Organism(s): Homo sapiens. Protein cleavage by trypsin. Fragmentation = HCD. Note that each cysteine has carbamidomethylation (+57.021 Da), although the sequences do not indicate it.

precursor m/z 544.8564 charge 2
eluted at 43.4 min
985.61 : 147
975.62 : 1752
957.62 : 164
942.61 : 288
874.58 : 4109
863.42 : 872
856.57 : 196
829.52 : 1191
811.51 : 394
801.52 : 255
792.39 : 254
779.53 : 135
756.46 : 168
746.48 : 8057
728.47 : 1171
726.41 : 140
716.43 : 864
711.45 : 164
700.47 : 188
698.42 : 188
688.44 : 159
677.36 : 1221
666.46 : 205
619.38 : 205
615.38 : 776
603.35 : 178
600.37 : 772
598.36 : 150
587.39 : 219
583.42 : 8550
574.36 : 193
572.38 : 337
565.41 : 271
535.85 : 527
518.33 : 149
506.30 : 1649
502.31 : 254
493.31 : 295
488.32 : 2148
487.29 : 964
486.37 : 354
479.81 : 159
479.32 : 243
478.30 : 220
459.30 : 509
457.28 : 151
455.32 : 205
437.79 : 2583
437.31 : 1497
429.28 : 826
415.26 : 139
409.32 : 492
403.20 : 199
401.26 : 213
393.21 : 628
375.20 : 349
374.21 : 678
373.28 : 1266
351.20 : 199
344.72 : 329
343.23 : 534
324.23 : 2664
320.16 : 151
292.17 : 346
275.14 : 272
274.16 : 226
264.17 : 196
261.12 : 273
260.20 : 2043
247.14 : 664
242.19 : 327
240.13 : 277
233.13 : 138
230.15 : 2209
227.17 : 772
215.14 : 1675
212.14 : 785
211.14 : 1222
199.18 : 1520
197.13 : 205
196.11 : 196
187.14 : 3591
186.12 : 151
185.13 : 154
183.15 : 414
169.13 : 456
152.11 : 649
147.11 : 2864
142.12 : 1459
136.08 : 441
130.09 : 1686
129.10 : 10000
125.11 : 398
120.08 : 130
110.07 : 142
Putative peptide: LTKYPLLLK
Posterior probability: 0.99
Other possibilities: none in contention
Molecular formula: C54H93N11O12
Calculated mass: 1087.7005 Da
Error: -2.1 ppm
Intensity explained: 82%
Protein: Pleckstrin homology domain-containing family G member 5 (PLEKHG5, O94827)
Protein positions: 488-496
Protein's organism: Homo sapiens
Order taken from the database: none
What each peak is:
ion	m/z
y1-H2O	129.10
y5	583.42
y6	746.48
y7	874.58
a2	187.14
y1	147.11
int PLL	324.23
y7^2	437.79
int TK	230.15
y8^2	488.32
y2	260.20
y8	975.62
y1-NH3	130.09
b2	215.14
b4	506.30
int LL-CO	199.18
int PLLL	437.31
y3	373.28
int PL	211.14
b7	829.52
int YPLL	487.29
b6	716.43
y7-NH3^2	429.28
int TK-H2O	212.14
int LL	227.17
int YPL	374.21
int TKY	393.21
b3	343.23
p-H2O^2	535.85
immonium Y	136.08
int PL-CO	183.15
b7-H2O	811.51
y4	486.37
int TKY-H2O	375.20
int KY	292.17
y2-H2O	242.19
b8	942.61
int YP	261.12
a7	801.52
int KYPL	502.31
a4	478.30
b2-H2O	197.13
int KY-CO	264.17
b6-H2O	698.42
b5	603.35
y8-H2O	957.62
a6	688.44
b7^2	415.26
int YP-CO	233.13